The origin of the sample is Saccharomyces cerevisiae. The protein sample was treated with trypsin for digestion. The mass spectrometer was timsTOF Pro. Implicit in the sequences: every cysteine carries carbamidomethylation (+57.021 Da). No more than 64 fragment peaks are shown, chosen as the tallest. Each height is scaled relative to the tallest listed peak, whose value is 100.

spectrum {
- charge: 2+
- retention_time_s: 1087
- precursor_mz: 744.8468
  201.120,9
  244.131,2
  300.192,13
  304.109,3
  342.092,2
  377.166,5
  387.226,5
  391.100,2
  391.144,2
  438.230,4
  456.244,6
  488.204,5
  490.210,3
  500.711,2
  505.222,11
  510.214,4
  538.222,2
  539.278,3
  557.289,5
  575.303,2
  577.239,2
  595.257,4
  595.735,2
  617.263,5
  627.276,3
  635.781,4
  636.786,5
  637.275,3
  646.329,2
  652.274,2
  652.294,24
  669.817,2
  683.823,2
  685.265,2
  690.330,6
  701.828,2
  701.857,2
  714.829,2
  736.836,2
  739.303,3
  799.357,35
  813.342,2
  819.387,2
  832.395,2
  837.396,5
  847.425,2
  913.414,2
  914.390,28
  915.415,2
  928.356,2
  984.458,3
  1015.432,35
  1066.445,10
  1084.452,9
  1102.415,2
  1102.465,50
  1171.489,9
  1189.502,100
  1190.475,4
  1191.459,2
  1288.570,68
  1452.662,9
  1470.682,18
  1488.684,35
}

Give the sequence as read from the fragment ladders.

Precursor record: m/z 744.8468 | charge 2+ | neutral mass 1487.679 Da.

In the y series, reading runs from the C-terminus and begins at water plus a proton (19.018):
y? 377.166: +358.148 = a stretch that the mass alone does not identify
y? 505.222: +128.056 = Q
y? 652.294: +147.072 = F
y? 799.357: +147.063 = F
y? 914.390: +115.033 = D
y? 1015.432: +101.042 = T
y? 1102.465: +87.033 = S
y? 1189.502: +87.037 = S
y? 1288.570: +99.068 = V
Mass difference, last y ion to MH+: 200.12 = a gap that may be L/I + S, or T + V (this step gives no order)

b series from the N-terminal end, starting value H+ (1.007):
b2 201.120: +200.113 = a gap that may be L/I + S, or T + V (this step gives no order)
b3 300.192: +99.072 = V
b4 387.226: +87.034 = S
b6 575.303: +188.077 = a gap that may be G + M, or S + T (this step gives no order)
b7 690.330: +115.027 = D
b8 837.396: +147.066 = F
b9 984.458: +147.062 = F

These singly charged ions give only part of the sequence: (200.113 Da)VSSTDFFQ(358.148 Da).

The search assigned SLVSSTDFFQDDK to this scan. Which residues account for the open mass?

200.113 Da is SL, whose residues add up to 200.116.
358.148 Da is DDK, whose residues add up to 358.149.
The whole peptide comes to 1487.678 Da, against 1487.679 measured.

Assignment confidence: 99%
Fragment annotation:
ion	m/z
y10	1189.502
y11	1288.570
y9	1102.465
y6	799.357
y8	1015.432
p	1488.684
y7	914.390
y5	652.294
b3	300.192
y4	505.222
y10-H2O	1171.489
b2	201.120
y9-H2O	1084.452
b7	690.330
b5-H2O	456.244
b4	387.226
y3	377.166
y4-NH3	488.204
b8	837.396
b6-H2O	557.289
y11-H2O 2+	635.781
y10 2+	595.257
b9	984.458
b8-H2O	819.387
SSTD internal	391.144
y2-H2O	244.131
b6	575.303